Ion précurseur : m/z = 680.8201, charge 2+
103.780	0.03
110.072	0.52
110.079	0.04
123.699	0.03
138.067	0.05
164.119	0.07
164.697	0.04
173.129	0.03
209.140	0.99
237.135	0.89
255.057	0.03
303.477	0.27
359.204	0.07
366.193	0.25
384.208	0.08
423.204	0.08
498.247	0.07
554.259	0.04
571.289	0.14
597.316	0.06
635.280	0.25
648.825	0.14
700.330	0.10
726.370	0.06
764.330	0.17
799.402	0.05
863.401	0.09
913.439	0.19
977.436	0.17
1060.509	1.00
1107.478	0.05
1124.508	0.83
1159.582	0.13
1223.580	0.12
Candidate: HVFNVEPDM(ox)TR (confidence 0.99)
Monoisotopic mass: 1359.6241 Da
Precursor mass error: +1.1 ppm
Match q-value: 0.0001
Order not shown by the fragments: P7-D8, M9-R11
Fragment assignments: 110.072 (imm(H)) | 209.140 (a2+) | 237.135 (b2+) | 359.204 (y3-CH4SO+) | 366.193 (b3-H2O+) | 384.208 (b3+) | 423.204 (y3+) | 498.247 (b4+) | 571.289 (y5-CH4SO+) | 597.316 (b5+) | 635.280 (y5+) | 648.825 (precursor-CH4SO++) | 700.330 (y6-CH4SO+) | 726.370 (b6+) | 764.330 (y6+) | 799.402 (y7-CH4SO+) | 863.401 (y7+) | 913.439 (y8-CH4SO+) | 977.436 (y8+) | 1060.509 (y9-CH4SO+) | 1107.478 (y9-NH3+) | 1124.508 (y9+) | 1159.582 (y10-CH4SO+) | 1223.580 (y10+)

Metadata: Taxonomy: Drosophila melanogaster. Experimental condition: material: cultured cells; medium: Schneider's Drosophila medium; time: 48 h. Cleavage enzyme: trypsin. MS2 spectra: HCD, acquired on Q Exactive HF.